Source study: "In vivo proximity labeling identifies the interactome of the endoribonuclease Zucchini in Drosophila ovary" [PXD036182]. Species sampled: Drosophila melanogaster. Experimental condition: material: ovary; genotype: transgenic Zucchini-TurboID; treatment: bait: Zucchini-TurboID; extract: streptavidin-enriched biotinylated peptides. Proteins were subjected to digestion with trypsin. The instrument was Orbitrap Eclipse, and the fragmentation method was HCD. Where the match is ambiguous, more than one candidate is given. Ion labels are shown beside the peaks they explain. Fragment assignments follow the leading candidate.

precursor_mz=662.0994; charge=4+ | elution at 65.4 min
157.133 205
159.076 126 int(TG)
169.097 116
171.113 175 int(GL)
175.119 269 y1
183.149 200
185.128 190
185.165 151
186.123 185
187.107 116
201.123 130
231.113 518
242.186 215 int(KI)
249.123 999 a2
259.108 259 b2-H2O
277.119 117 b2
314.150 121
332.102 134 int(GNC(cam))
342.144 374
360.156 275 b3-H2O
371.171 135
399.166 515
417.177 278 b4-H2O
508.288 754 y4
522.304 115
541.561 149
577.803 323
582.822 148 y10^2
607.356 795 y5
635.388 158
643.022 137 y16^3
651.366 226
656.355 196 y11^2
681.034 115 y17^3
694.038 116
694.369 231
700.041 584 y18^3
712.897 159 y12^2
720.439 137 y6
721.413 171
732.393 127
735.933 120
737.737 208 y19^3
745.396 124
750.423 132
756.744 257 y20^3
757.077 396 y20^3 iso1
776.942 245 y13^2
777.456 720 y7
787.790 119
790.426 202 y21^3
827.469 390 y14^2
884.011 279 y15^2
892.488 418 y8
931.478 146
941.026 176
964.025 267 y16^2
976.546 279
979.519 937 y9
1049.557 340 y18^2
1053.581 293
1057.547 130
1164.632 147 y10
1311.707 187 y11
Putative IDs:
1) EFTGLGNC(cam)LTKIFK(cam)SDGIVGLYR (highly likely)
Explained intensity: 64% | Bonds covered: 19 of 22 | Source protein: ADP,ATP carrier protein (sesB, Q26365) | Organism: Drosophila melanogaster | Neutral mass: 2644.368 Da